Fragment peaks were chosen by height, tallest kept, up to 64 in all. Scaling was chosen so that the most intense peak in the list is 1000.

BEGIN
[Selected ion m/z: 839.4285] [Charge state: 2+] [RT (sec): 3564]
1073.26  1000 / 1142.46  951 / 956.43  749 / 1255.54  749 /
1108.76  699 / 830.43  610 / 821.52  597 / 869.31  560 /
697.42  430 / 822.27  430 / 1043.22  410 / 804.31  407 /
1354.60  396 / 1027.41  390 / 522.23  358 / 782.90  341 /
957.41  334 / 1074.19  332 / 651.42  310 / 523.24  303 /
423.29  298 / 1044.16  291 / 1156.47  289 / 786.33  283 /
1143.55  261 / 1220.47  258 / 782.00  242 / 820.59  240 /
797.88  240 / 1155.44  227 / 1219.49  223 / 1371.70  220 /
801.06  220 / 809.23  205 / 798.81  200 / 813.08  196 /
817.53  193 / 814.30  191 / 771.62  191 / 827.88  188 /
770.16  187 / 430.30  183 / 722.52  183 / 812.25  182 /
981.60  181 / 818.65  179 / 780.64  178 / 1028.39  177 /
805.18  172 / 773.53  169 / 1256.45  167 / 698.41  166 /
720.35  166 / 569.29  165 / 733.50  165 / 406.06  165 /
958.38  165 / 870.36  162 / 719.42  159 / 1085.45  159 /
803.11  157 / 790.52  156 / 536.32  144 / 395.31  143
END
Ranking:
- LPIVIDASGDGAYVC[+57.0215]K, almost certain, 99%
Molecular formula: C74H120N18O24S | Precursor error: -1.1 ppm | Share of listed intensity explained: 44% | Bond coverage: 12 of 15 | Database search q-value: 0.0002 | Measured neutral mass: 1676.842 Da
Fragment ions: a4 at 395.31 | y3 at 406.06 | b4 at 423.29 | b5 at 536.32 | y4 at 569.29 | b6 at 651.42 | y6 at 697.42 | y6 iso1 at 698.41 | b7 at 722.52 | y15++ at 782.90 | y7 at 812.25 | prec-H2O++ at 830.43 | y8 at 869.31 | y8 iso1 at 870.36 | y9 at 956.43 | y9 iso1 at 957.41 | b10 at 981.60 | y10 at 1027.41 | y10 iso1 at 1028.39 | y11 at 1142.46 | y11 iso1 at 1143.55 | y12 at 1255.54 | y12 iso1 at 1256.45 | y13 at 1354.60 | b14 at 1371.70

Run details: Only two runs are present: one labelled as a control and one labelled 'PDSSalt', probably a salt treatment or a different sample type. Proteins were subjected to digestion with trypsin. Fragmentation | CID. MS2 resolution: low (0.5 m/z tolerance).